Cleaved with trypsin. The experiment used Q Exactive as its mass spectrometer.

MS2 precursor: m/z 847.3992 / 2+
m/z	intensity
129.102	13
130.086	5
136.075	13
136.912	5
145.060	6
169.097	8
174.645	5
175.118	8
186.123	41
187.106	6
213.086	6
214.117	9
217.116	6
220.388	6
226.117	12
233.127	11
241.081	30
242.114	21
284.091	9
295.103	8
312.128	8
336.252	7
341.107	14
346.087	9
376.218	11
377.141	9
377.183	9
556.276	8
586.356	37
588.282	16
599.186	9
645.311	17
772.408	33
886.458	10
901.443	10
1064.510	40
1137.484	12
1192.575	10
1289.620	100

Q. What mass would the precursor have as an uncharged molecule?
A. With 1.00728 as the proton mass, (m/z − 1.00728) × 2 = 1692.784 Da.

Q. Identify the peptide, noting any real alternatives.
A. SGPYPQYEAINGQNR - 0.99

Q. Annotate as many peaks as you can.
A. immonium Y = 136.075 | b2 = 145.060 | y1 = 175.118 | a3 = 214.117 | int. PQ = 226.117 | b3 = 242.114 | y5 = 588.282 | y11++ = 645.311 | y7 = 772.408 | y8 = 901.443 | y9 = 1064.510 | y10 = 1192.575 | y11 = 1289.620